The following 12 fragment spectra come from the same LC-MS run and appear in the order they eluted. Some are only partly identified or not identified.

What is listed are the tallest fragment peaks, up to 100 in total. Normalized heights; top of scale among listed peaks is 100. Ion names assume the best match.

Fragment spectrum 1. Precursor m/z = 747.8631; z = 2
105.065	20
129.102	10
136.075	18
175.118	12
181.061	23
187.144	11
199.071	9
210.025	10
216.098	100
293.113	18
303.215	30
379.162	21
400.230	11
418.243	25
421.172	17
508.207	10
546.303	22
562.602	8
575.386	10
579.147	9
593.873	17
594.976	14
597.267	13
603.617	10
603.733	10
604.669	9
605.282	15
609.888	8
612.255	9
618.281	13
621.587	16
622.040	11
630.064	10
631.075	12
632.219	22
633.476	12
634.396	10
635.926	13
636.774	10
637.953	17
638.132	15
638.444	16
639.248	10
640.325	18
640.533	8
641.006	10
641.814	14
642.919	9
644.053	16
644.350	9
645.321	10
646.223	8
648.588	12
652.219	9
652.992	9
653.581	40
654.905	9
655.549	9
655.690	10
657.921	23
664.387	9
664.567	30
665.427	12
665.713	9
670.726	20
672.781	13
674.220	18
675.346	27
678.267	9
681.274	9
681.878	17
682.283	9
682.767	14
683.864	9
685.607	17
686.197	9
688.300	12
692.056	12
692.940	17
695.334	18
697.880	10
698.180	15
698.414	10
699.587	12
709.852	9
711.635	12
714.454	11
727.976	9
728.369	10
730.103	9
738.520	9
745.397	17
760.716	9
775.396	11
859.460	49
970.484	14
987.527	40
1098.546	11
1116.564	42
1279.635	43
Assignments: none
Ranking: not identified

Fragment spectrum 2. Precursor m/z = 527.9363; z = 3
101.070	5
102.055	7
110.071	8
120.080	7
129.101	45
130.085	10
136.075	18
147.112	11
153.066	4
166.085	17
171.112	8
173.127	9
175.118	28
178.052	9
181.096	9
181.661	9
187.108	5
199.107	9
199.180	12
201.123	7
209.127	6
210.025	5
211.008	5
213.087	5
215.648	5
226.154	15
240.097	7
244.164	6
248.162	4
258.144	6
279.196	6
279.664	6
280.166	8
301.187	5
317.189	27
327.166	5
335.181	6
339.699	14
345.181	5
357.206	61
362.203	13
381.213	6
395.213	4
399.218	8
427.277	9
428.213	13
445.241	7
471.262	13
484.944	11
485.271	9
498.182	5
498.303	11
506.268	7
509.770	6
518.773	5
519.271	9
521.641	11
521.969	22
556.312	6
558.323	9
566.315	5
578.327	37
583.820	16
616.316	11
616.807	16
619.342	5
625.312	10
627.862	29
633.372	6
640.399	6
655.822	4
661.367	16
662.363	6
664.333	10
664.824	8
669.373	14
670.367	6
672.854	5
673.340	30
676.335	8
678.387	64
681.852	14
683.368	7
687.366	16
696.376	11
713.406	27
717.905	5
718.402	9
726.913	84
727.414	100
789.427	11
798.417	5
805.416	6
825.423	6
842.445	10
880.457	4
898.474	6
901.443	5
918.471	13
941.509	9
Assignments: none
Ranking: no reliable match

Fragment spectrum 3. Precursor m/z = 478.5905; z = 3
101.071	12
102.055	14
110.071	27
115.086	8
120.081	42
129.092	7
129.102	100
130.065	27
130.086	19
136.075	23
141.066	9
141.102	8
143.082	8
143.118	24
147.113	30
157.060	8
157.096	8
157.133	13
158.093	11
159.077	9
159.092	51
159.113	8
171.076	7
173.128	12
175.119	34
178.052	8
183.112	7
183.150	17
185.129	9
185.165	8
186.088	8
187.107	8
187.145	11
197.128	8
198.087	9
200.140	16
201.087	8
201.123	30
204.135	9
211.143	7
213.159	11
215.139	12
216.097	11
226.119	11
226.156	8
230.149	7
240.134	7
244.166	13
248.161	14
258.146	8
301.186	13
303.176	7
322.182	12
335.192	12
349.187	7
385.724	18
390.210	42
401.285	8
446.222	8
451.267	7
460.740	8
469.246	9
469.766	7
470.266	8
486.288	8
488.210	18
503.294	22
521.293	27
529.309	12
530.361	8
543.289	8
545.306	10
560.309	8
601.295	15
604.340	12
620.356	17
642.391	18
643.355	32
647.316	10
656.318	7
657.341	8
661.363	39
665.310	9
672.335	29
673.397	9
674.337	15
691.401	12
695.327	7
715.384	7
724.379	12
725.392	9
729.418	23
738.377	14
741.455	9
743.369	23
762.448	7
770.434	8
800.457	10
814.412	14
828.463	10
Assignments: y1 +K at 147.11, y2 +T at 248.16, y3 +S at 335.19, y5 +SV at 521.29, y6 +V at 620.36, y7 +A at 691.40, b4 at 488.21, b5 +L at 601.30, b6 +A at 672.34, b7 +A at 743.37, b8 +A at 814.41, y1-H2O at 129.10, y1-NH3 at 130.09, y2-H2O at 230.15, y3-H2O^2 at 159.09, y7-H2O at 673.40, internal AVS-H2O at 240.13, internal AVS at 258.15, Imm-E at 102.06
Ranking:
1. SREDLAAAVSVSTK (confidence 98%)

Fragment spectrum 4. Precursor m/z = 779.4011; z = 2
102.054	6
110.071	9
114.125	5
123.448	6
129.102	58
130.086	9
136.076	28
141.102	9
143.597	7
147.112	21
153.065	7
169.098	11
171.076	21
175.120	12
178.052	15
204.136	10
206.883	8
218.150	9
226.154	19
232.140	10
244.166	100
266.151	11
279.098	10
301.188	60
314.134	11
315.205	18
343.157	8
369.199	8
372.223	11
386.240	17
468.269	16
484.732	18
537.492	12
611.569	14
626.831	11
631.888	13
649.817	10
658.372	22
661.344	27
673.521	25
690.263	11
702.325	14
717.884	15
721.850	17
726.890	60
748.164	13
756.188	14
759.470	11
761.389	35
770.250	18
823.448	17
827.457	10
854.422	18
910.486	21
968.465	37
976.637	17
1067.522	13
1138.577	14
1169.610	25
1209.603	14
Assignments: none
Ranking: not identified

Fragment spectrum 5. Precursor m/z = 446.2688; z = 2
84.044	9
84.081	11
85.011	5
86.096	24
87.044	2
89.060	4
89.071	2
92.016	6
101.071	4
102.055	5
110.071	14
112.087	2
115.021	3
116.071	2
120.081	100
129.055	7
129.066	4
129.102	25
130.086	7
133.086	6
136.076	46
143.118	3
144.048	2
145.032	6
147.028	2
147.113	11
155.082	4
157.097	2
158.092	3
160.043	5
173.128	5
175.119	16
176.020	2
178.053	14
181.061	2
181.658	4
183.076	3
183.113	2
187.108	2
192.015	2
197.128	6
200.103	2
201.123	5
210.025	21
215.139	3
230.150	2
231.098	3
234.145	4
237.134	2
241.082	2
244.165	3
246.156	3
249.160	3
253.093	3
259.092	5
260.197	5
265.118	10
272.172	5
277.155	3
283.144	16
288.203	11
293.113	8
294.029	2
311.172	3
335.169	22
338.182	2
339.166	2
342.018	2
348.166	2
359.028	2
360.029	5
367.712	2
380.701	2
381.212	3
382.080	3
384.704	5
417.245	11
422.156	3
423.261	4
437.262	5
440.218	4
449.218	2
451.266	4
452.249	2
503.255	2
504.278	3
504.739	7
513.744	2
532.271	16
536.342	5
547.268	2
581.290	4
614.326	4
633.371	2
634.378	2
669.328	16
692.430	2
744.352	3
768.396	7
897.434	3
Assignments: y1 +K at 147.11, y2 +L at 260.20, y3 +Y at 423.26, y4 +I at 536.34, y6 +GV at 692.43, b2 +QA at 200.10, y1-H2O at 129.10, y1-NH3 at 130.09, b2-NH3 at 183.08, b4-H2O at 338.18, b4-NH3 at 339.17, b5-H2O at 451.27, b5-NH3 at 452.25, b6-H2O at 614.33, a1 at 101.07, parent-H2O^2 at 437.26, Imm-Q-NH3 at 84.04, Imm-K-NH3 at 84.08, Imm-L/I at 86.10, Imm-Y at 136.08
Ranking:
1. QAGVIYLK (confidence 80%)

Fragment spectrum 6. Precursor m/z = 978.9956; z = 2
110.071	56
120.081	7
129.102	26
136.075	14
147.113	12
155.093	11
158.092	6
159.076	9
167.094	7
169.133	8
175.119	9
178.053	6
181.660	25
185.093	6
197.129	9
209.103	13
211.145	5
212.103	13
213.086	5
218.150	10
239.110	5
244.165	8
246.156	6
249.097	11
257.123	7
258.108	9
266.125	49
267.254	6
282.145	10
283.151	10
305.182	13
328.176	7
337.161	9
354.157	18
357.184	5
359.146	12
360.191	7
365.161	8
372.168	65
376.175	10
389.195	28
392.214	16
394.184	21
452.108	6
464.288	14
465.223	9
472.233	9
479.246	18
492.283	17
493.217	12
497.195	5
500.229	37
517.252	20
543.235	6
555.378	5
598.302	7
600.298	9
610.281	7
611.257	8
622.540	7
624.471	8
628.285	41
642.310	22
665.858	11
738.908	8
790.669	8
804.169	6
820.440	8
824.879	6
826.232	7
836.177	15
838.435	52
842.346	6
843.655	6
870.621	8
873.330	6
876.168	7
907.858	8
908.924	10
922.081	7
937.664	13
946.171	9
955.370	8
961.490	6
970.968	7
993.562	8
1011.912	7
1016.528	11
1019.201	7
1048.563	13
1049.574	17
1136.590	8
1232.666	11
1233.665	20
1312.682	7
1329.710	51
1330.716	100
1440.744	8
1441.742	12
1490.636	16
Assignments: y1 +K at 147.11, y2 +A at 218.15, y3 +S at 305.18, y4 +S at 392.21, y5 +S at 479.25, y6 +Y at 642.31, y8 +PV at 838.44, y10 +PL at 1048.56, y12 +PS at 1232.67, y13 +P at 1329.71, b3 +YAH at 372.17, b4 +Q at 500.23, b5 +Q at 628.29, y1-H2O at 129.10, y13-NH3 at 1312.68, y14-NH3 at 1440.74, b3-H2O at 354.16, b5-H2O at 610.28, b5-NH3 at 611.26, b11-NH3^2 at 600.30, a4 at 472.23, internal PPS at 282.15, internal AHQ at 337.16, internal PVY at 360.19, internal HQQ at 394.18, internal AHQQ at 465.22, internal PPSPL at 492.28, Imm-H at 110.07, Imm-Y at 136.08, y14-NH3+i at 1441.74
Ranking:
1. YAHQQPPSPLPVYSSSAK (confidence 99%)

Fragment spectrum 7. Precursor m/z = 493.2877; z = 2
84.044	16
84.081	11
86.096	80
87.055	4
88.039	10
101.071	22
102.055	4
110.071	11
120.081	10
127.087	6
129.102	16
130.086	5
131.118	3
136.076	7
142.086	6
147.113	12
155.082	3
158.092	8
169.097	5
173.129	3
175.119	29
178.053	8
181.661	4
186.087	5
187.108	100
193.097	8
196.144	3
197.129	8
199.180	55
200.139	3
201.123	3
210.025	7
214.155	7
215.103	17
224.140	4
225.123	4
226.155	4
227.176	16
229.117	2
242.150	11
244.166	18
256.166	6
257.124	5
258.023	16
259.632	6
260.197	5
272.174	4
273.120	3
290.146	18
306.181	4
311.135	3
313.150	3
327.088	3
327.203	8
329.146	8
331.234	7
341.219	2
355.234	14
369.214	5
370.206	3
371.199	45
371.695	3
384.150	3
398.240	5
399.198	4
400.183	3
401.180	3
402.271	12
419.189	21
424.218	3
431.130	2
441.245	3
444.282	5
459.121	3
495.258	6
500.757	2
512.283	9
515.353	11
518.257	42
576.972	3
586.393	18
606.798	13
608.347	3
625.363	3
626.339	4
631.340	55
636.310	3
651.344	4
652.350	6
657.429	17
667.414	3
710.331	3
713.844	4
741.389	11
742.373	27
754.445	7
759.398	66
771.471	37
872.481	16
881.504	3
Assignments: y1 +K at 147.11, y2 +I at 260.20, y3 +A at 331.23, y4 +A at 402.27, y5 +I at 515.35, y6 +A at 586.39, y7 +A at 657.43, y8 +N at 771.47, b2 +DV at 215.10, b3 +N at 329.15, b4 +A at 400.18, y1-H2O at 129.10, y1-NH3 at 130.09, y8-NH3 at 754.45, b3-H2O at 311.14, a1 at 88.04, a2 at 187.11, internal AAI at 256.17, internal NAA at 257.12, internal AAIA at 327.20, internal NAAI at 370.21, Imm-K-NH3 at 84.08, Imm-L/I at 86.10, Imm-N at 87.06
Ranking:
1. DVNAAIAAIK (confidence 99%)
Another precursor seems to contribute: LLQLVEDR (2+), giving y1 at 175.12, b2 at 227.18, y2 at 290.15, b3 at 355.23, y3 at 419.19, y4 at 518.26, y5 at 631.34, y6 at 759.40, y7 at 872.48

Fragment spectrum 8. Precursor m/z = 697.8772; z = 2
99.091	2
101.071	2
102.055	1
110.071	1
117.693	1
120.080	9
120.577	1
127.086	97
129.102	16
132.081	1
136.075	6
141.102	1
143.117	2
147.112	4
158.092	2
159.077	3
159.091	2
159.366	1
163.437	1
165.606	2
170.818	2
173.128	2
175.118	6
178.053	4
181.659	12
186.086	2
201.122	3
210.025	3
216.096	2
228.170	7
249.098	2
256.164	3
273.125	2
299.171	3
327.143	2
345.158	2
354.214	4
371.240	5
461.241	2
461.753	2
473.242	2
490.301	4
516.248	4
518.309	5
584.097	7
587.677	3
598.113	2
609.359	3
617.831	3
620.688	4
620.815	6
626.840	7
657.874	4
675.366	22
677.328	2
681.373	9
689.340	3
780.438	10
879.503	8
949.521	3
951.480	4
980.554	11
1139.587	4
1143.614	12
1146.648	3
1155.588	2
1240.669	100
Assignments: none
Ranking: unassigned

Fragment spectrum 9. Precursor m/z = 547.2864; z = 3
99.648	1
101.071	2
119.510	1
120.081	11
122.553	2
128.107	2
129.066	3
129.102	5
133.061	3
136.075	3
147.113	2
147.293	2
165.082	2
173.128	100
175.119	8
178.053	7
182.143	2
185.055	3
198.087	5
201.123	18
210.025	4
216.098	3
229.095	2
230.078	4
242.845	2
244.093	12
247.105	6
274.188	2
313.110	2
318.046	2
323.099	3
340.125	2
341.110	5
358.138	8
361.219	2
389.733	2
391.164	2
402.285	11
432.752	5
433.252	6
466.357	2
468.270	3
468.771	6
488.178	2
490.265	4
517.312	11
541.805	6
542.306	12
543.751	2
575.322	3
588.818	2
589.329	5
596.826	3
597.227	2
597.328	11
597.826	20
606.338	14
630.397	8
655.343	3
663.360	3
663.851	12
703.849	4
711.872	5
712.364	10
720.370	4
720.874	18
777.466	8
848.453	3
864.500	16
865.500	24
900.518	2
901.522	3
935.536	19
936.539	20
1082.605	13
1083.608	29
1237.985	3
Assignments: none
Ranking: unassigned
Seems to contain ions of: SLNNQFASFIDKVR (3+), giving y1 at 175.12, b2 at 201.12, y2 at 274.19, y3 at 402.29, y4 at 517.31, y5 at 630.40, y6 at 777.47, y7 at 864.50, y8 at 935.54, y9 at 1082.61

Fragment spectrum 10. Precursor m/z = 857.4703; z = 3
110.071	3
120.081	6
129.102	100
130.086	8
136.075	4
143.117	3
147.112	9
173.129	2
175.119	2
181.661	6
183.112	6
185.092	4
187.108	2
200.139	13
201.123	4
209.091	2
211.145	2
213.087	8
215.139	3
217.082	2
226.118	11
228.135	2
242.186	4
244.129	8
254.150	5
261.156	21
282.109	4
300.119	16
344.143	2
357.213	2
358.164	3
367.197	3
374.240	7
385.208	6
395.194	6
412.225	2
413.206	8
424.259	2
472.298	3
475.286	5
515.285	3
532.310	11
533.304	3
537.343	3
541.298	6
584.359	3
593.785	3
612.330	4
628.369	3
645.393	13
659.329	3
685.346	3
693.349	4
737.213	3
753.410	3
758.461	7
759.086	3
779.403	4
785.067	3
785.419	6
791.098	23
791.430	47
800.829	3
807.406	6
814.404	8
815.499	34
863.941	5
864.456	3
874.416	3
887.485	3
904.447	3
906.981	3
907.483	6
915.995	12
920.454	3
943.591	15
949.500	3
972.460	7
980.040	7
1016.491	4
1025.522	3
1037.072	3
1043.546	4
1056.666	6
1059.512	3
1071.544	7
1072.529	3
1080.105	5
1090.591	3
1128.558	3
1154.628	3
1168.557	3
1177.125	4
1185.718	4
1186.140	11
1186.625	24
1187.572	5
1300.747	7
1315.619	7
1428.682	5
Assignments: y1 +K at 147.11, y2 +N at 261.16, y3 +L at 374.24, y4 +T at 475.29, y5 +G at 532.31, y6 +L at 645.39, y8 +GI at 815.50, y9 +K at 943.59, y9^2 at 472.30, y10 +L at 1056.67, y11 +E at 1185.72, y12 +D at 1300.75, y17^2 at 887.49, y18^2 +G at 916.00, y19^2 +K at 980.04, y21^2 +SL at 1080.11, y23^2 +PD at 1186.14, y23^3 at 791.10, b2 +AK at 200.14, b4 +PD at 412.23, b6 +SL at 612.33, b14^2 at 693.35, b16^2 +EL at 814.40, b18^2 +KG at 906.98, y1-H2O at 129.10, y1-NH3 at 130.09, y2-NH3 at 244.13, y3-NH3 at 357.21, y5-NH3 at 515.29, y6-NH3 at 628.37, y11-H2O^2 at 584.36, y18-NH3^2 at 907.48, y23-H2O^2 at 1177.13, b2-NH3 at 183.11, b4-NH3 at 395.19, b22-NH3^2 at 1090.59, internal PDS-H2O at 282.11, internal PDS at 300.12, internal VDE at 344.14, internal PDSL at 413.21, internal PDSLK at 541.30, y23^3+i at 791.43
Ranking:
1. AKPDSLKGSESAVDELKGILGTLNK (confidence 99%)

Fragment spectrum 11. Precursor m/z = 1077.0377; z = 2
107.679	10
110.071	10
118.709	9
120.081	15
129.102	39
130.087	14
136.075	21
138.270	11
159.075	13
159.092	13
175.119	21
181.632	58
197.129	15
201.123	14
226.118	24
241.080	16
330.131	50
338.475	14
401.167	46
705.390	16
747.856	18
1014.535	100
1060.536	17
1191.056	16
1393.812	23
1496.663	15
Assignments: none
Ranking: unassigned

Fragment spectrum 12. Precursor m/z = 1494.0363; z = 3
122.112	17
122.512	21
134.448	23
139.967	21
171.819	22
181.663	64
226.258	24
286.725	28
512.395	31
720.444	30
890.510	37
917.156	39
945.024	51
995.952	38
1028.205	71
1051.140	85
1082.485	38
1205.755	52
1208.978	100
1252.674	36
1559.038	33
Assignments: none
Ranking: unknown

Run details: This one is from Mus musculus. Conditions of this sample: material: keratinocytes; genotype: Cre-inducible TurboID-MAP3K1 transgenic. Enzyme: trypsin. The instrument in this experiment was Orbitrap Eclipse; ions were fragmented by HCD.